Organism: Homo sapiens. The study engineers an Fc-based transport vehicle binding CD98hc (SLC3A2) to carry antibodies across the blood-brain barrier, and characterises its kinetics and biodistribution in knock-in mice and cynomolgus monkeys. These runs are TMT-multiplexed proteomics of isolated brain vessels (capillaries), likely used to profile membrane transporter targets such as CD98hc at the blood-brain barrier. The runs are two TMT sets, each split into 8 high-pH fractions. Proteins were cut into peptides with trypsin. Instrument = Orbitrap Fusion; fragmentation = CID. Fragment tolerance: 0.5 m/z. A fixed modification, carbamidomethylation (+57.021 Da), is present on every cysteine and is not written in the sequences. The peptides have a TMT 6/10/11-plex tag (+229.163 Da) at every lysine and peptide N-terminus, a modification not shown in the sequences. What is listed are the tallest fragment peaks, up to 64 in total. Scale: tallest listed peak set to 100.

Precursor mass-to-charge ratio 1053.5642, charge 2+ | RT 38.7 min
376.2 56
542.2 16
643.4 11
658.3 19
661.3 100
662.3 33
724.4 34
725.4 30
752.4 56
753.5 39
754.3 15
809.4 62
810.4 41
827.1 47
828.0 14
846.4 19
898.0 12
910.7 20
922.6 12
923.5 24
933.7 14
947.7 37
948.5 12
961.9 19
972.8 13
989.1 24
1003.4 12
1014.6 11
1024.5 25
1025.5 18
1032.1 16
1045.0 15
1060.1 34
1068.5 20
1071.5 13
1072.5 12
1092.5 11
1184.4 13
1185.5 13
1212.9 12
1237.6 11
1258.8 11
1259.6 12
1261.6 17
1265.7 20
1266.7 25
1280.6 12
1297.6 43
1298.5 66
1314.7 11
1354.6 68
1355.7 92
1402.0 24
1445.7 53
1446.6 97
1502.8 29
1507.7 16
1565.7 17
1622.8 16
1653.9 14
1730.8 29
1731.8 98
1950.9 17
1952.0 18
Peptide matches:
1. GPTGPIGP[+15.9949]P[+15.9949]GPAGQP[+15.9949]GDK 75%
Precursor neutral mass: 2105.114 Da
Peak annotations:
| m/z | ion |
|---|---|
| 661.3 | y4 |
| 1354.6 | y12 |
| 809.4 | b7 |
| 752.4 | b6 |
| 376.2 | y1 |
| 1445.7 | b14 |
| 1297.6 | y11 |
| 810.4 | b7 13C |
| 724.4 | a6 |
| 662.3 | y4 13C |
| 1730.8 | b17 |
| 910.7 | y17^2+ |
| 846.4 | y6 |
| 542.2 | b4 |
| 1071.5 | y9 |
| 1184.4 | y10 |
| 922.6 | b8 |
| 1280.6 | y11-17 |
| 1092.5 | b10 |
| 1014.6 | y8 |
| 643.4 | y4-18 |